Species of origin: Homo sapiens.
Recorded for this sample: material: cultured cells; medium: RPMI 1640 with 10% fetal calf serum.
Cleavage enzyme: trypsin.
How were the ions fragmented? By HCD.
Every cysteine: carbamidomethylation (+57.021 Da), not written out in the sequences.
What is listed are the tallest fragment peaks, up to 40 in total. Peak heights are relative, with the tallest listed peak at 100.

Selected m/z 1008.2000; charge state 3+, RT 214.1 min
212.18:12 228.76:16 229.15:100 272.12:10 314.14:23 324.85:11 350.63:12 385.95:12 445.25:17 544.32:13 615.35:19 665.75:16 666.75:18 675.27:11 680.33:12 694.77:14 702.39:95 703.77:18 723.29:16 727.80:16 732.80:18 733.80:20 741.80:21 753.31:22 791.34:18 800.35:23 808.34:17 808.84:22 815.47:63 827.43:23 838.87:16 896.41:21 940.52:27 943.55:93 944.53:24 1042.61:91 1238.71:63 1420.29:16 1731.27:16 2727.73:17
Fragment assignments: y(4) (445.25) | y(5) (544.32) | y(6) (615.35) | y(7) (702.39) | y(8) (815.47) | y(9) (943.55) | y(10) (1042.61) | y(12) (1238.71) | b(3) (314.14) | b(8) (827.43) | b(9) (940.52)
Assignment: AQNVTLEAILQN(+0.98)ATSDNPVVQLSAVQAAR
Probability correct: 0.30
Next best: AQNVTLEAILQNATSDN(+0.98)PVVQLSAVQAAR [0.30]; AQNVTLEAILQ(+0.98)NATSDNPVVQLSAVQAAR [0.15]; AQNVTLEAILQNATSDNPVVQLSAVQAAR as its M+1 isotope [0.10]
From protein: Importin subunit alpha-4 (KPNA3, O00505) | Observed mass: 3021.578 Da